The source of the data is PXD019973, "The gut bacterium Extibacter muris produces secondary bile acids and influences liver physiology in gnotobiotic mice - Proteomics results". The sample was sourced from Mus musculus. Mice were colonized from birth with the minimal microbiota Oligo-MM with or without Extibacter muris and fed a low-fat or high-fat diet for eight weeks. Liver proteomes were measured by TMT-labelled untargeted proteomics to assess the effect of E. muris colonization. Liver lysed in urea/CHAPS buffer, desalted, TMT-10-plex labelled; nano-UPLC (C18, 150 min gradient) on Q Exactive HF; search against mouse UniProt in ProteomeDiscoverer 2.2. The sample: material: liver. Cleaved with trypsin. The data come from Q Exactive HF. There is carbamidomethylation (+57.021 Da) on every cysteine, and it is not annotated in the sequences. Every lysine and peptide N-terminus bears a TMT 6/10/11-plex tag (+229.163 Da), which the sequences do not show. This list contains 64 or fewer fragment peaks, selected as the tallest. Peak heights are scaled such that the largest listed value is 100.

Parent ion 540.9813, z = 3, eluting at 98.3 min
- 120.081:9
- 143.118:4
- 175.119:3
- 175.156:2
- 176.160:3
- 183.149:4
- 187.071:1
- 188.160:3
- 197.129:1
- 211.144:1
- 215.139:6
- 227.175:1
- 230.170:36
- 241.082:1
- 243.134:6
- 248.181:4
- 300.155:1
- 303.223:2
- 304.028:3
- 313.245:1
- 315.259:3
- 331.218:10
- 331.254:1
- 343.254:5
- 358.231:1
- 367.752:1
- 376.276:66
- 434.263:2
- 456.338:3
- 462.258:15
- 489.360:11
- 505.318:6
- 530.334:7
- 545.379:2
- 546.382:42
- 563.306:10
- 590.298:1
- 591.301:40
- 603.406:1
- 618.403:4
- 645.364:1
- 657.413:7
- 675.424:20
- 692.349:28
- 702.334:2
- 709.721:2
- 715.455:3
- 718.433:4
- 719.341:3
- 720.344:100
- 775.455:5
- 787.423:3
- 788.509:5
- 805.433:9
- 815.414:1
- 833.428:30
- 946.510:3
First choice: TMEEILEGLK 0.99
PTMs: only the fixed ones
Formula: C66[13C]8H127N13[15N]2O22S
Precursor mass error: +0.7 ppm
Matched intensity: 82%
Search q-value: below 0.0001
Protein match: Serine protease inhibitor A3K (Serpina3k, P07759)
Protein's organism: Mus musculus
Neutral mass: 1619.922 Da
Residues the ladder does not order: none
Matched peaks: internal-EG at 187.071; internal-EI-CO at 215.139; internal-IL at 227.175; tag ion at 230.170; internal-EI at 243.134; internal-LEG at 300.155; a1 at 303.223; b1 at 331.218; y1 at 376.276; a2 at 434.263; b2 at 462.258; y2 at 489.360; y3 at 546.382; a3 at 563.306; b3 at 591.301; y4-H2O at 657.413; y4 at 675.424; a4 at 692.349; b4-H2O at 702.334; b4 at 720.344; y5 at 788.509; a5 at 805.433; b5-H2O at 815.414; b5 at 833.428; b6 at 946.510